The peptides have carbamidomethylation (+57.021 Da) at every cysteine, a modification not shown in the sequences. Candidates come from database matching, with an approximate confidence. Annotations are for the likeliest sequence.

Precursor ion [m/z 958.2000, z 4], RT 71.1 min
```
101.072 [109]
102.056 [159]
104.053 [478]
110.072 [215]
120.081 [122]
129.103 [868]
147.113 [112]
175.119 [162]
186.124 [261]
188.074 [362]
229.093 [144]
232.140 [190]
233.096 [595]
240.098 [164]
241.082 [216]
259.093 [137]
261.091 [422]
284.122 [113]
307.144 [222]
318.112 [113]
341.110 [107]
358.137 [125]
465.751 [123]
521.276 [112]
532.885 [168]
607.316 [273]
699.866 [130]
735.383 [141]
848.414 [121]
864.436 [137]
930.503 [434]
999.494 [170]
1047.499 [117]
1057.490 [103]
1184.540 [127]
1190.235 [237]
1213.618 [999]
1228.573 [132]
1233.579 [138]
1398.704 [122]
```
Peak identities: 175.12 [y1]; 232.14 [y2]; 930.50 [y8]; 465.75 [y8(2+)]; 1213.62 [y11]; 607.32 [y11(2+)]; 699.87 [y13(2+)]; 735.38 [y14(2+)]; 1057.49 [y19(2+)]; 1190.24 [y32(3+)]; 261.09 [b2]; 318.11 [b3]; 521.28 [y9-H2O(2+)]; 233.10 [a2]; 186.12 [internal-GK]; 241.08 [internal-EE-H2O]; 259.09 [internal-EE]; 284.12 [internal-PGE]; 101.07 [imm. Q]; 102.06 [imm. E]; 104.05 [imm. M]
Possible sequences:
1. MEGGTENDLRILEQEEEEEQAGKPGEPSKKEEGR selected as M+1 [very weak]
2. MEGGTENDLRILEQEEEEEQ[+0.9840]AGKPGEPSKKEEGR [very weak]
3. MEGGTEN[+0.9840]DLRILEQEEEEEQAGKPGEPSKKEEGR [very weak]
4. MEGGTENDLRILEQ[+0.9840]EEEEEQAGKPGEPSKKEEGR [very weak]
From protein: Serrate RNA effector molecule homolog (SRRT, Q9BXP5)
Protein positions: 257-290
Measured neutral mass: 3828.771 Da (M+1 peak)

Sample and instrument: organism=Homo sapiens. Proteolysis: trypsin. The experiment used HCD for fragmentation.